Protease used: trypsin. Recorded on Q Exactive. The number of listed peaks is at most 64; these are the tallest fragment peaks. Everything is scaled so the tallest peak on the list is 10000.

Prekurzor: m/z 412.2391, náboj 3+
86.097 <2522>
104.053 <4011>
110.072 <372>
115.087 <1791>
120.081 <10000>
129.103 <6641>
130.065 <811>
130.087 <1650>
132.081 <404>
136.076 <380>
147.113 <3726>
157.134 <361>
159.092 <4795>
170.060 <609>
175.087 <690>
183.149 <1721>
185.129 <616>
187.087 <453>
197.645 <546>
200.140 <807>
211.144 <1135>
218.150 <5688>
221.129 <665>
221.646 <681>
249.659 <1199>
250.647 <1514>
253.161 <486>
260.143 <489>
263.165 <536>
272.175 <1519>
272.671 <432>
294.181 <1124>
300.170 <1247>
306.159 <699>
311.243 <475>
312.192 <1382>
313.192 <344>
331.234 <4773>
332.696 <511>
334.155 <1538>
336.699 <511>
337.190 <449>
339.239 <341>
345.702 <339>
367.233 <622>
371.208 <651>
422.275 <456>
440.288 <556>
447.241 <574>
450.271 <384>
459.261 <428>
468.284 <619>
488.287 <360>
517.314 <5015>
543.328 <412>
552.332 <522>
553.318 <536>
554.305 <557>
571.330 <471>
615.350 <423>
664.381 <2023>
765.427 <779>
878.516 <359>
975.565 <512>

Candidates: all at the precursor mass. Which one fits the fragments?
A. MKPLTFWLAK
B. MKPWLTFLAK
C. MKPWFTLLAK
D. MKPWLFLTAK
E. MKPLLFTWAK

A. Number of matched b and y ions: 13 for A, 8 for B, 8 for C, 7 for D and 8 for E.

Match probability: 0.99
Peak labels: 147.113 (y1) | 218.150 (y2) | 331.234 (y3) | 517.314 (y4) | 664.381 (y5) | 332.696 (y5++) | 765.427 (y6) | 878.516 (y7) | 975.565 (y8) | 488.287 (y8++) | 552.332 (y9++) | 260.143 (b2) | 571.330 (b5) | 129.103 (y1-H2O) | 130.087 (y1-NH3) | 200.140 (y2-H2O) | 250.647 (y4-NH3++) | 543.328 (y9-H2O++) | 553.318 (b5-H2O) | 554.305 (b5-NH3) | 157.134 (internal-LA-CO) | 183.149 (internal-PL-CO) | 185.129 (internal-LA) | 211.144 (internal-PL) | 272.175 (internal-WL-CO) | 294.181 (internal-PLT-H2O) | 300.170 (internal-WL) | 306.159 (internal-FW-CO) | 312.192 (internal-PLT) | 334.155 (internal-FW) | 339.239 (internal-KPL) | 371.208 (internal-WLA) | 440.288 (internal-KPLT) | 447.241 (internal-FWL) | 459.261 (internal-PLTF) | 86.097 (immonium L/I) | 104.053 (immonium M) | 120.081 (immonium F) | 159.092 (immonium W) | 313.192 (internal-PLT isotope)